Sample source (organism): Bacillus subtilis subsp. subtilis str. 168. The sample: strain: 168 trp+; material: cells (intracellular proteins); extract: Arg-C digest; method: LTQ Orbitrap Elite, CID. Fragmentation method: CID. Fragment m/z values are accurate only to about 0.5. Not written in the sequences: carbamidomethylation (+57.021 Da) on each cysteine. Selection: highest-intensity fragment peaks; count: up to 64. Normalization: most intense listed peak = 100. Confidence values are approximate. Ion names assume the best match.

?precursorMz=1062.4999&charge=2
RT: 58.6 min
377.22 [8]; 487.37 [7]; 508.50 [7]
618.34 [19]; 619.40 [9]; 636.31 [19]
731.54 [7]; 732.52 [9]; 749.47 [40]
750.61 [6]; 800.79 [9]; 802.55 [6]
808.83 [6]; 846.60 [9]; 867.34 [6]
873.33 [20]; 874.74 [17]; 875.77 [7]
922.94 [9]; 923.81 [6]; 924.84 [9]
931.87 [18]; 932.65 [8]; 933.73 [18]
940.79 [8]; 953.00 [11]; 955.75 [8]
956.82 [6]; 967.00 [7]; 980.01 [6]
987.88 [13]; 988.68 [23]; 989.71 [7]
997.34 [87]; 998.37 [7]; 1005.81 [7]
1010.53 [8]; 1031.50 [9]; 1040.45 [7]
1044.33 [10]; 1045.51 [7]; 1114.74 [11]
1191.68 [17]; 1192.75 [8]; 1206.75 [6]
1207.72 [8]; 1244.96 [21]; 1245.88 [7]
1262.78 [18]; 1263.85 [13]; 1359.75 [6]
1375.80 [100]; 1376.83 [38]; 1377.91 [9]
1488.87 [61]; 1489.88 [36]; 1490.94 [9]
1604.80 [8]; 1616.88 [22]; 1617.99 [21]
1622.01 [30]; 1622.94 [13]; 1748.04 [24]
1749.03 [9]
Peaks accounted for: 377.22 (y3), 508.50 (y4), 636.31 (y5), 749.47 (y6), 1622.01 (y14), 846.60 (b7), 1262.78 (b11), 1375.80 (b12), 1488.87 (b13), 1616.88 (b14), 1748.04 (b15), 874.74 (b15++), 997.34 (b17++), 618.34 (y5-H2O), 732.52 (y6-NH3), 1604.80 (y14-NH3), 931.87 (b16++ or y16++), 933.73 (y8 or b8), 1191.68 (y10 or b10), 750.61 (y6 M+1), 1263.85 (b11 M+1), 1376.83 (b12 M+1), 1489.88 (b13 M+1), 1617.99 (b14 M+1), 1622.94 (y14 M+1), 1749.03 (b15 M+1)
Leading candidate: FNLKPMDSEEAILQMNML
Conf.: 99%
Modifications: none; Elemental formula: C92H150N22O29S3; Bonds covered: 8 of 17; From protein: Ribosome hibernation promotion factor (yvyD, P28368); Taxon: Bacillus subtilis